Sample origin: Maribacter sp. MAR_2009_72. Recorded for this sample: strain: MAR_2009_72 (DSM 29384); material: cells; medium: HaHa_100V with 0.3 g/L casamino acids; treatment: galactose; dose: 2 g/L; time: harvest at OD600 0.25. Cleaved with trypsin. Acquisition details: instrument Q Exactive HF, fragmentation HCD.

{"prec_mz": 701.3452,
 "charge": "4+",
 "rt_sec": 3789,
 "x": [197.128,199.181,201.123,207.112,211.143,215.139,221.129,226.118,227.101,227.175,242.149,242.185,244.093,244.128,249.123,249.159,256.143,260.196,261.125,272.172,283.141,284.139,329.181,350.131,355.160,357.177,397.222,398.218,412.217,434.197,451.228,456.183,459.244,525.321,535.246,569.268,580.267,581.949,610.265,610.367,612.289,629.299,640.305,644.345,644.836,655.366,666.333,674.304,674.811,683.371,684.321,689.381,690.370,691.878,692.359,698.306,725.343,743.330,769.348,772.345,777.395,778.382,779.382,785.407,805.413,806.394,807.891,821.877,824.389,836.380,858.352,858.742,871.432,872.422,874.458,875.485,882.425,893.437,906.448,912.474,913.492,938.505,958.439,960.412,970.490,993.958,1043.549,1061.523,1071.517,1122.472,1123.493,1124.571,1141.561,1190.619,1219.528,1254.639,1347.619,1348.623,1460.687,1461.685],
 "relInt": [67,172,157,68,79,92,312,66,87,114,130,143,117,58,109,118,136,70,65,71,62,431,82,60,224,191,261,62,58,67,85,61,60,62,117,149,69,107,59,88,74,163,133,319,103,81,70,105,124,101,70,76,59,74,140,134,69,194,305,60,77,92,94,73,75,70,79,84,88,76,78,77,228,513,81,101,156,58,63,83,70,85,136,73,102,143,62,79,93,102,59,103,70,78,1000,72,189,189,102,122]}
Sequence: TFPEQPLTFVVEDNNTVEISSNHGK (prob. 0.90)
Formula: C123H188N32O43
Theoretical neutral mass: 2801.3508 Da
Error: +0.3 ppm
Bond coverage: 8 of 24
Fragment ions:
- 221.129: a(2)+
- 249.123: b(2)+
- 629.299: y(6)+
- 725.343: y(7)-NH3+
- 772.345: y(14)++
- 821.877: y(15)++
- 871.432: y(8)+
- 970.490: y(9)+
- 1061.523: b(9)+
- 1071.517: y(10)+
Probable second peptide in the scan: LAGDPWLKPYTDYEFER/3 at m/z 700.67, with b(3)+ 242.149, b(4)+ 357.177, y(3)+ 451.228, y(4)+ 580.267, b(6)+ 640.305, y(5)+ 743.330, y(6)+ 858.352, y(8)+ 1122.472, y(10)+ 1347.619